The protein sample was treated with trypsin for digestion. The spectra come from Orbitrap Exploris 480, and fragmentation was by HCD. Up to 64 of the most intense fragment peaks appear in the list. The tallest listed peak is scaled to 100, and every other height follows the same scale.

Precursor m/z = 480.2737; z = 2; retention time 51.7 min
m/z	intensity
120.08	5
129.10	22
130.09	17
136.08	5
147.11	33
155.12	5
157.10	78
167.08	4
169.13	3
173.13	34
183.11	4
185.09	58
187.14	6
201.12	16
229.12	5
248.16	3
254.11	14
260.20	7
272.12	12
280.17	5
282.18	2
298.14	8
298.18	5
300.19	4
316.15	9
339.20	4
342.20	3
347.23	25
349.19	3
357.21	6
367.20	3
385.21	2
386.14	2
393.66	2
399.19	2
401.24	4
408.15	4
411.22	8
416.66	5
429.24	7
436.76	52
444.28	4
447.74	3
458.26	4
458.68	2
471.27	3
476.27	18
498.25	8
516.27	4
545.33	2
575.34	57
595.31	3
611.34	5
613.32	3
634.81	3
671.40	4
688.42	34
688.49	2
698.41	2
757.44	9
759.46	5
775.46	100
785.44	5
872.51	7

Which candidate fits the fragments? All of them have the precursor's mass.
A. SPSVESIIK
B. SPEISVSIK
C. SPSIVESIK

C, namely SPSIVESIK. Matching b and y ions: 8 for A, 8 for B and 13 for C.

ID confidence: 0.99
Interpreted peaks: y1-18 = 129.10, y1-17 = 130.09, y1 = 147.11, a2 = 157.10, b2-18 = 167.08, internal SI-28 = 173.13, internal SI-18 = 183.11, b2 = 185.09, internal SI = 201.12, internal VE = 229.12, b3-18 = 254.11, y2 = 260.20, b3 = 272.12, internal PSI-18 = 280.17, internal SIV-18 = 282.18, internal VES-18 = 298.14, internal PSI = 298.18, internal SIV = 300.19, internal VES = 316.15, internal IVE = 342.20, y3 = 347.23, a4 = 357.21, b4-18 = 367.20, b4 = 385.21, internal SIVE = 429.24, y8^2+ = 436.76, y4-18 = 458.26, prec-18^2+ = 471.27, y4 = 476.27, y5 = 575.34, b6-18 = 595.31, b6 = 613.32, y6-17 = 671.40, y6 = 688.42, y7-18 = 757.44, y7 = 775.46, y8 = 872.51